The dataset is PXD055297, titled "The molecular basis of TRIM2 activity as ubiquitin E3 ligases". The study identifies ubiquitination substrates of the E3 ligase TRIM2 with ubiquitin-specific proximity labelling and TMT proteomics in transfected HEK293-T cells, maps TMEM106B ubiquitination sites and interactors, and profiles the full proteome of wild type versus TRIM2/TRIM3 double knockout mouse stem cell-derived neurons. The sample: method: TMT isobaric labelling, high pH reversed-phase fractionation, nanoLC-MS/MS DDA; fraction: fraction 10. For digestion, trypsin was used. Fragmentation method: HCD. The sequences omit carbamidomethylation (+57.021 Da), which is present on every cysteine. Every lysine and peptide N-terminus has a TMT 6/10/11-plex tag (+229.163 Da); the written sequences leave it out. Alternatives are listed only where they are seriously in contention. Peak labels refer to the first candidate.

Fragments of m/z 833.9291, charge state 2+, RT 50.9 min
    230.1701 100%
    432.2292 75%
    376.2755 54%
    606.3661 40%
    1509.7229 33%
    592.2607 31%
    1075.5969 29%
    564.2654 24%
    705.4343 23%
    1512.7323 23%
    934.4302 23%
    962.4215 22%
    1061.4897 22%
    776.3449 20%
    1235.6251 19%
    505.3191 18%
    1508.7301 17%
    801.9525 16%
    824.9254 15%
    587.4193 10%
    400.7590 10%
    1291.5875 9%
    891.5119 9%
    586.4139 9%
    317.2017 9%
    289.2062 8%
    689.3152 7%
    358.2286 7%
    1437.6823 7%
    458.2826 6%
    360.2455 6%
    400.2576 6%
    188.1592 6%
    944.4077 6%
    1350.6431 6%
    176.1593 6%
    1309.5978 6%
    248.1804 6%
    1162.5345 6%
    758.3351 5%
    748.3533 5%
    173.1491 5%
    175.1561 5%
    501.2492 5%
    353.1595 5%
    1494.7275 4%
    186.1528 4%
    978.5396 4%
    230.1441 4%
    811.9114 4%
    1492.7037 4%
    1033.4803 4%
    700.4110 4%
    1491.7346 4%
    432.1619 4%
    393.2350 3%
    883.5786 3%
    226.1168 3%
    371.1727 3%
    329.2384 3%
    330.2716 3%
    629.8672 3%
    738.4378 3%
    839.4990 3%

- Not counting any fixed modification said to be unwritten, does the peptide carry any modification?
  The answer is no.

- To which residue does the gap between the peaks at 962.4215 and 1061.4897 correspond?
  They sit 99.0682 apart, and that matches valine (V) (residue mass 99.0684).

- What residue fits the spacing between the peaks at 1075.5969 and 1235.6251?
  Subtraction gives 160.0282, which matches the residue mass of cysteine (C) with carbamidomethylation (160.0306).

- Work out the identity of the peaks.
  230.1701 → intact tag
289.2062 → a1
317.2017 → b1
353.1595 → internal-PSW-H2O
371.1727 → internal-PSW
376.2755 → y1
432.2292 → b2
505.3191 → y2
564.2654 → a3
592.2607 → b3
606.3661 → y3
689.3152 → b4
705.4343 → y4
748.3533 → a5
758.3351 → b5-H2O
776.3449 → b5
824.9254 → p-H2O 2+
891.5119 → y5
934.4302 → a6
944.4077 → b6-H2O
962.4215 → b6
978.5396 → y6
1061.4897 → b7
1075.5969 → y7
1162.5345 → b8
1235.6251 → y8
1291.5875 → b9
1350.6431 → y9

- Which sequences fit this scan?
  SDCPSWVTEK [0.99]